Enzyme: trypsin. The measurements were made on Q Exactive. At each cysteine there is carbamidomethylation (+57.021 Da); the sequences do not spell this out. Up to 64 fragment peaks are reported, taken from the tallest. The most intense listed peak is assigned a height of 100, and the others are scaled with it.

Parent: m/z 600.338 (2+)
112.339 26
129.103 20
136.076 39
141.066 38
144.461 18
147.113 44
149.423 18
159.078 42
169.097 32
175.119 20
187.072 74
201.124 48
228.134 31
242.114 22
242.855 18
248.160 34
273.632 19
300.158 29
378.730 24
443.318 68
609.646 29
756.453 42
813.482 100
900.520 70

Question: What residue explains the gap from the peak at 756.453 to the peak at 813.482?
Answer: gap=57.029; residue=glycine (G); residue mass=57.021

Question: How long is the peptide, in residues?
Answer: The peptide is 12 residues long.

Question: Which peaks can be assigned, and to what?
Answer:
y1 147.113
y2 248.160
y7 756.453
y7²⁺ 378.730
y8 813.482
y9 900.520
b2 187.072
b3 300.158
y1-H2O 129.103
a2 159.078
internal-PA 169.097
internal-LS 201.124
internal-LN 228.134
internal-SGP 242.114

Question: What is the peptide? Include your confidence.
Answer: ADLSGPALNLTK (prob. 99%)

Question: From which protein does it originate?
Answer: Lipoprotein (HMPREF9195_01319, A0AA87NMA6, Treponema medium), residues 297 to 308.

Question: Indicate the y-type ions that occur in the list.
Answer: y1, y2, y7, y8 and y9.

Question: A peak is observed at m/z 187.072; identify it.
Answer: Ion: b2. m/z: 187.072. Corresponds to the first 2 residues (AD), charge 1+.

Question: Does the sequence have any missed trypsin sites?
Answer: None present.